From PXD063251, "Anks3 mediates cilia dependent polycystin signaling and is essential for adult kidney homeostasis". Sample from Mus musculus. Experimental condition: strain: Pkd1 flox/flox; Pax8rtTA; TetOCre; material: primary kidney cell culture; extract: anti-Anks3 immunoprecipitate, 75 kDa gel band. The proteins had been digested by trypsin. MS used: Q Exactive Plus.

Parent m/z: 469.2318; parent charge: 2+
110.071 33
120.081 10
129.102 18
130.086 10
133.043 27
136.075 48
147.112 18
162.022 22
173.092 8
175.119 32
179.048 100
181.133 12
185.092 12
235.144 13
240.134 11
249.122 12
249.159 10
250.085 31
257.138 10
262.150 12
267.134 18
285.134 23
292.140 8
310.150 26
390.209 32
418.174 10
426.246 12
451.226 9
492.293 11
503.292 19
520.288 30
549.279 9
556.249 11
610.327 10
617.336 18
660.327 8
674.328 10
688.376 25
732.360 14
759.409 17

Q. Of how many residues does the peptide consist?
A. Length: 9 residues.

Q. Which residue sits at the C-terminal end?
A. C, cysteine.

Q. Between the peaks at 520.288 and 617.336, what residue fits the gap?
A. A difference of 97.048 is observed; it matches proline (P), residue mass 97.053.

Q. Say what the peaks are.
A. 179.048 y1; 250.085 y2; 418.174 y4; 173.092 b2; 310.150 b3; 520.288 b5; 617.336 b6; 688.376 b7; 759.409 b8; 292.140 b3-18; 492.293 a5; 240.134 internal-PAA; 110.071 imm. H; 133.043 imm. C(cam)

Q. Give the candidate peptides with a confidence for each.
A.
1. ATHPIPAAC[+57.0215] (very high, 99%)

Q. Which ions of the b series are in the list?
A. b2, b3, b5, b6, b7 and b8.

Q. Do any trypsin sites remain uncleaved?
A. Missed cleavages: none.

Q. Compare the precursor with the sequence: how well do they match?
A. Calc. m/z 469.2316, error +0.3 ppm.

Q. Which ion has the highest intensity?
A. What appears at m/z 179.048 is y1, namely the last residue (C), charge 1+.